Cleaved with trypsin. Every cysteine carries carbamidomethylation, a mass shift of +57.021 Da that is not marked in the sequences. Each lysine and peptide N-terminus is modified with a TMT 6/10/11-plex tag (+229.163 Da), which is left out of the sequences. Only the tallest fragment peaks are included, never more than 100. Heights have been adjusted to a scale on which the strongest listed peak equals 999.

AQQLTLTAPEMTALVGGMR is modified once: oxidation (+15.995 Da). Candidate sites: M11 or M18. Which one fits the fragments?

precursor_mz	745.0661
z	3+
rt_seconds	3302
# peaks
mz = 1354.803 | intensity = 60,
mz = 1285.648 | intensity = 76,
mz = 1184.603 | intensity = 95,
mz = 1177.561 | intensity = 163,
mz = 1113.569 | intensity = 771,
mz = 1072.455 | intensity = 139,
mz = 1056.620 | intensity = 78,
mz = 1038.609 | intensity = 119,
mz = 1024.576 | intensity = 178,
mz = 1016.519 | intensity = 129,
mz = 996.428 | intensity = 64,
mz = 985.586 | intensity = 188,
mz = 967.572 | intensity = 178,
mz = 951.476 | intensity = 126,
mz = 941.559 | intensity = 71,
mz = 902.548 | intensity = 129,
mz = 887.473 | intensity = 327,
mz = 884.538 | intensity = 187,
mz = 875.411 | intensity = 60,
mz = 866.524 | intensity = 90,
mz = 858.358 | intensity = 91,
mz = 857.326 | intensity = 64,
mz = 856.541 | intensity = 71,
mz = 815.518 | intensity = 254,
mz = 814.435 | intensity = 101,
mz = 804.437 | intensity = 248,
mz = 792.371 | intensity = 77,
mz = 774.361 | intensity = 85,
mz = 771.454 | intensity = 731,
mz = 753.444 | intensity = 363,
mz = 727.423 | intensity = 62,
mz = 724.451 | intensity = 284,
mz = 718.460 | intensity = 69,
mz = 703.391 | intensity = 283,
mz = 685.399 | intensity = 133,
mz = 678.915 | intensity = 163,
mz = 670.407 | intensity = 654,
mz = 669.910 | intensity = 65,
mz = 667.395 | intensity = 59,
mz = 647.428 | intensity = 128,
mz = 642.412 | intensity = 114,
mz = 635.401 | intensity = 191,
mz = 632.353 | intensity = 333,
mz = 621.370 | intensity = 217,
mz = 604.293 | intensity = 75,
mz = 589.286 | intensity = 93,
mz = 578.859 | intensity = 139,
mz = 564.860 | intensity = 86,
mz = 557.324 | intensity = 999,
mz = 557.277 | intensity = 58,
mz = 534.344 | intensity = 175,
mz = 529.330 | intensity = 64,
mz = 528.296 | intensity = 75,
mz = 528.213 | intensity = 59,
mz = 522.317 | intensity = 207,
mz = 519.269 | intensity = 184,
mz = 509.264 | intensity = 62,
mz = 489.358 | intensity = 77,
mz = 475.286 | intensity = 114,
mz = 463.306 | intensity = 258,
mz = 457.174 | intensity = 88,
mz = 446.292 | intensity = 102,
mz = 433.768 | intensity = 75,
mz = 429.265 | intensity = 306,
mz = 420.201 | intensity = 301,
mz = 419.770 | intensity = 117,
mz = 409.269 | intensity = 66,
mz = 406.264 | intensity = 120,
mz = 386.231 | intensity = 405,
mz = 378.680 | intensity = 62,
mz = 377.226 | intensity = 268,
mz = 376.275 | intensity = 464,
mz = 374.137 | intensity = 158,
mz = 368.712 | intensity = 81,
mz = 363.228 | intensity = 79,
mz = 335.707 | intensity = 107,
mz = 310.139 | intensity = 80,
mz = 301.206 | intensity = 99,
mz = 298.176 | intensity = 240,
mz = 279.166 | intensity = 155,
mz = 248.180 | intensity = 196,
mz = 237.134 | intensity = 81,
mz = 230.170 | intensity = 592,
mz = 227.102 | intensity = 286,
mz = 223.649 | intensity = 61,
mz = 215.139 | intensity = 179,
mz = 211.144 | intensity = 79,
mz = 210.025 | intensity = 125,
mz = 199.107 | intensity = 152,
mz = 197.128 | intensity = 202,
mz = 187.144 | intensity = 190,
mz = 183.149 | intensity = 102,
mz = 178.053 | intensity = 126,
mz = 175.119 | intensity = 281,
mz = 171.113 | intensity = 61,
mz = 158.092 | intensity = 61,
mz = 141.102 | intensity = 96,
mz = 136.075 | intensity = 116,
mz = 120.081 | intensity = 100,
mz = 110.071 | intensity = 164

AQQLTLTAPEM(+15.99)TALVGGMR, with M11 as the site. M11 fits y4 at 420.201, y6 at 632.353 and y7 at 703.391; the alternative, M18, fails to.

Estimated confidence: 99%
Ions assigned:
158.092,y1-NH3
175.119,y1
230.170,cleaved tag
301.206,b1
374.137,int PEM(+15.99)
420.201,y4
429.265,b2
519.269,y5
529.330,a3
557.324,b3
589.286,y11^2
632.353,y6
642.412,a4
670.407,b4
703.391,y7
753.444,b5-H2O
771.454,b5
804.437,y8
856.541,a6
866.524,b6-H2O
884.538,b6
887.473,y9-CH4SO
951.476,y9
967.572,b7-H2O
985.586,b7
1016.519,y10-CH4SO
1038.609,b8-H2O
1056.620,b8
1113.569,y11-CH4SO
1177.561,y11
1184.603,y12-CH4SO
1285.648,y13-CH4SO
Likely also present: M(+15.99)FKPELLSPAGTLK, charge 3, m/z 745.78; its peaks: y1 376.275, y2 489.358, y4 647.428, y5 718.460, y6 815.518, y7 902.548, y11 1354.803